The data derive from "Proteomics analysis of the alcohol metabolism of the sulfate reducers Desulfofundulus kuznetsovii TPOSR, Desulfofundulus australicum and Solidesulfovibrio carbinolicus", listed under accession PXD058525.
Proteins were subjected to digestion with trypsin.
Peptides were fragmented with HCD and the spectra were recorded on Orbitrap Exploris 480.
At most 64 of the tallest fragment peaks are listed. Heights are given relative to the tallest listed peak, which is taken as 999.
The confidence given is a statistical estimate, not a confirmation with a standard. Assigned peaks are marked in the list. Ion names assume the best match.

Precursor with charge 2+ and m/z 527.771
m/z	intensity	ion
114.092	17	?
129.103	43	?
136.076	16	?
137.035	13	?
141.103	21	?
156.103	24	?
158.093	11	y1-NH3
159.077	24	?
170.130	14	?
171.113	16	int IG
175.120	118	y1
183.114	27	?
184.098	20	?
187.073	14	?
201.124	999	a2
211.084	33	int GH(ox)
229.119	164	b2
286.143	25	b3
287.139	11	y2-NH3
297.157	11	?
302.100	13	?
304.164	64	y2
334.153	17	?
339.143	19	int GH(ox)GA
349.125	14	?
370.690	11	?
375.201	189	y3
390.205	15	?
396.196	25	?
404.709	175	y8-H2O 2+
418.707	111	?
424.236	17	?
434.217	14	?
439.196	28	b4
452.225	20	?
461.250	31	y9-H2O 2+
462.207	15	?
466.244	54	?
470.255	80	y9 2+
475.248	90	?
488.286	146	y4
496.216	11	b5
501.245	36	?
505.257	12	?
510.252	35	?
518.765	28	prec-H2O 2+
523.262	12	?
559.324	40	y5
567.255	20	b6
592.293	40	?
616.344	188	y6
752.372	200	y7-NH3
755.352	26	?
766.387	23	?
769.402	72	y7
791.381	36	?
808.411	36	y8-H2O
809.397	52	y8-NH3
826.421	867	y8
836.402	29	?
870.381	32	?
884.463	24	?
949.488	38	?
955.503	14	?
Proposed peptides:
1) DIGH(ox)GALAER (fairly confident, 90%)
Formula: C43H71N15O16
Calculated monoisotopic mass: 1053.5203 Da
Bonds covered: 9 of 9
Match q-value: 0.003
Protein: Polyribonucleotide nucleotidyltransferase (pnp, A0A4V0YQN0)
Residues: 406-415
Order not fixed by the main ion series: none